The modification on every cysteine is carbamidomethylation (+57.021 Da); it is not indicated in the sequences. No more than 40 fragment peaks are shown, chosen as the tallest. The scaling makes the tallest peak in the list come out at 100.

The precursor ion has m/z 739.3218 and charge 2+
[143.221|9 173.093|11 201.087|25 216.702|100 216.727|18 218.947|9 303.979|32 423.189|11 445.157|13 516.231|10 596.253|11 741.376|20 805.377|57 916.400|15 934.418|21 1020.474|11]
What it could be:
1. AEEDVEPDAVM(ox)EK - good
Modified residues: oxidation on M11
Precursor error: +0.0 ppm
Matched intensity: 42%
Bond coverage: 5 of 12
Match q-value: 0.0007
Protein match: Drebrin-like b (dbnlb, F1QIB3)
Organism: Danio rerio
Measured neutral mass: 1476.629 Da
Residues whose order the peaks leave open: A1-E2, E3-D4, P7-V10, M11-K13
What each peak is: 423.189 (y3+) | 805.377 (y7+) | 934.418 (y8+) | 201.087 (b2+) | 445.157 (b4+) | 741.376 (y7-CH4SO+) | 173.093 (a2+)

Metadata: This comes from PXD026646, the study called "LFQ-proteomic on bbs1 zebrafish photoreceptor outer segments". Source organism: Danio rerio. Experimental condition: material: photoreceptor outer segments (retina); genotype: wild type sibling; time: adult, 5 months; extract: sucrose gradient enriched outer segments. Enzyme used for proteolysis: trypsin. MS instrument: Q Exactive HF | fragmentation: HCD.